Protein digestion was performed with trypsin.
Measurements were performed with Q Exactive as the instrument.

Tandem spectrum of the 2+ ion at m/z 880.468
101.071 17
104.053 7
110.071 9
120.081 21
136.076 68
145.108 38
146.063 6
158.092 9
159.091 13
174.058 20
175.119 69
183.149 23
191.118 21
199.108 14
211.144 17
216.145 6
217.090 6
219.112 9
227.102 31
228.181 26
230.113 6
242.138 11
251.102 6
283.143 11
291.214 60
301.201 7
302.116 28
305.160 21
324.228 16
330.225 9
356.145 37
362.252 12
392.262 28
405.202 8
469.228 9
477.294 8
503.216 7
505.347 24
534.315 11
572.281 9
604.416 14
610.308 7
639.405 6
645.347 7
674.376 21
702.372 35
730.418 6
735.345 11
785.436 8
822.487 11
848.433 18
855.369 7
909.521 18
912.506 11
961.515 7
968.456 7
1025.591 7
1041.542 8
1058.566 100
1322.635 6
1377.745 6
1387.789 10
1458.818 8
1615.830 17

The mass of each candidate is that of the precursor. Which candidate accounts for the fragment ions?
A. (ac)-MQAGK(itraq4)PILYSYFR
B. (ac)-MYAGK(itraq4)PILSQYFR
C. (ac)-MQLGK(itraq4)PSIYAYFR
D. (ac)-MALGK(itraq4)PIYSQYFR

The answer is A, (ac)-MQAGK(itraq4)PILYSYFR.

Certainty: 0.99
Assignments: 101.071 is Imm-Q, 104.053 is Imm-M, 120.081 is Imm-F, 136.076 is Imm-Y, 145.108 is tag ion, 146.063 is a1+, 158.092 is y1-NH3+, 174.058 is b1+, 175.119 is y1+, 183.149 is internal PI-CO, 211.144 is internal PI, 251.102 is internal YS, 302.116 is b2+, 305.160 is y2-NH3+, 324.228 is internal PIL, 330.225 is internal GK(itraq4), 572.281 is y4+, 674.376 is a5+, 702.372 is b5+, 735.345 is y5+, 785.436 is y12-NH3++, 848.433 is y6+, 912.506 is b7+, 961.515 is y7+, 1025.591 is b8+, 1041.542 is y8-NH3+, 1058.566 is y8+, 1387.789 is y10+, 1458.818 is y11+